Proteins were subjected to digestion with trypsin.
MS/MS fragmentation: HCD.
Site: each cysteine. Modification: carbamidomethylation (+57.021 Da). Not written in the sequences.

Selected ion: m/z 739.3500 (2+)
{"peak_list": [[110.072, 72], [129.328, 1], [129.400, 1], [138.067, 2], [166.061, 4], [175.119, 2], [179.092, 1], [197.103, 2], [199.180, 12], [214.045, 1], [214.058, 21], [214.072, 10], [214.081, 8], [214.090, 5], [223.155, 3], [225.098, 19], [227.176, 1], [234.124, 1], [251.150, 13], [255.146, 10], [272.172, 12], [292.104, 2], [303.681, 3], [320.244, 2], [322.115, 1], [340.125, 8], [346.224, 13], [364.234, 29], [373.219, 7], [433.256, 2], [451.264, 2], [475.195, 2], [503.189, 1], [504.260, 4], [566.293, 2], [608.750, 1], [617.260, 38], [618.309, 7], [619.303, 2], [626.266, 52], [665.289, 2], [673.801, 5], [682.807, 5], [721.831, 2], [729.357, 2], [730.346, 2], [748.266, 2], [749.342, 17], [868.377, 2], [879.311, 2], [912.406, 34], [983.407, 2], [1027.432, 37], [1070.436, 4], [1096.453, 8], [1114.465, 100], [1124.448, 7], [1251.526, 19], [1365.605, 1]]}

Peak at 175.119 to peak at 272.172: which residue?
The gap is 97.053, which matches proline (P), residue mass 97.053.

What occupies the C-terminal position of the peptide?
Arginine, R.

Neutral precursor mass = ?
By the relation M = (m/z − 1.00728) × 2, M is 1476.685 Da.

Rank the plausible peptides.
LLHSDYMNMTPR
Assignment confidence: 99%

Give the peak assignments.
1114.465  y9
110.072  imm. H
626.266  y10++
617.260  y10-H2O++
1027.432  y8
912.406  y7
364.234  b3
225.098  int. HS
1251.526  y10
749.342  y6
346.224  b3-H2O
251.150  int. LH
272.172  y2
199.180  a2
255.146  y2-NH3
340.125  int. HSD
1096.453  y9-H2O
373.219  y3
682.807  y11++
673.801  y11-H2O++
504.260  y4
223.155  int. LH-CO
566.293  b5
730.346  precursor-H2O++
175.119  y1
197.103  int. HS-CO
433.256  b4-H2O
451.264  b4
729.357  b6
503.189  int. HSDY
322.115  int. HSD-H2O
227.176  b2